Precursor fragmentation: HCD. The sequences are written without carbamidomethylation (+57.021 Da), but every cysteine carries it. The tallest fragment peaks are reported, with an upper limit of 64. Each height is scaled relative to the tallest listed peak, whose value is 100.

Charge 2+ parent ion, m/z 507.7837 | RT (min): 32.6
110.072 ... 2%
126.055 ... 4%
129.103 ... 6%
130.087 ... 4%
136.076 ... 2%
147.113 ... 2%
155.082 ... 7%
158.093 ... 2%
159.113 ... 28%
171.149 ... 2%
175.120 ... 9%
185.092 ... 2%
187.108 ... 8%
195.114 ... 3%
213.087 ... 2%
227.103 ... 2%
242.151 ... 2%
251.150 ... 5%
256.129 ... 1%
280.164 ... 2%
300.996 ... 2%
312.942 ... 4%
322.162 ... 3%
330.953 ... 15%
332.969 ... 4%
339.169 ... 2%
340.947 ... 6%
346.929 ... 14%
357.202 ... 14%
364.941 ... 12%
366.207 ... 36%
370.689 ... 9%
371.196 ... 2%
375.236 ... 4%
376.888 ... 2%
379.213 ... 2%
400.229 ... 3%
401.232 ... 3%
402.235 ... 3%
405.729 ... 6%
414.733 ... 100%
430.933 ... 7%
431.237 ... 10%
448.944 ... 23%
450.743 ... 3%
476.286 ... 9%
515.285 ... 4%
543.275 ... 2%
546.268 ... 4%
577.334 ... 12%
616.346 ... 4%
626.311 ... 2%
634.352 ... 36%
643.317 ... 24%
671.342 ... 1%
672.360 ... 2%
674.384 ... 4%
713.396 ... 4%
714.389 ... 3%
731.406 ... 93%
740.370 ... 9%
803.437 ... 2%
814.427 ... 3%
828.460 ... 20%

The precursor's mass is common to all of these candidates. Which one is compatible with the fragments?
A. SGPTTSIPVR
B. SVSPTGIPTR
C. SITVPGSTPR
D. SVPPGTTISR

D fits best. The number of matched b and y ions is 1 for A, 5 for B, 5 for C and 10 for D.

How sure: 99%
Ions assigned: internal-PG at 155.08, y1-NH3 at 158.09, a2 at 159.11, y1 at 175.12, b2 at 187.11, internal-PP at 195.11, internal-PGT at 256.13, y5-H2O^2+ at 280.16, y7-H2O^2+ at 357.20, y7^2+ at 366.21, y3 at 375.24, y8-H2O^2+ at 405.73, y8^2+ at 414.73, y4 at 476.29, y5 at 577.33, y6-H2O at 616.35, y6 at 634.35, y7-H2O at 713.40, y7 at 731.41, y8 at 828.46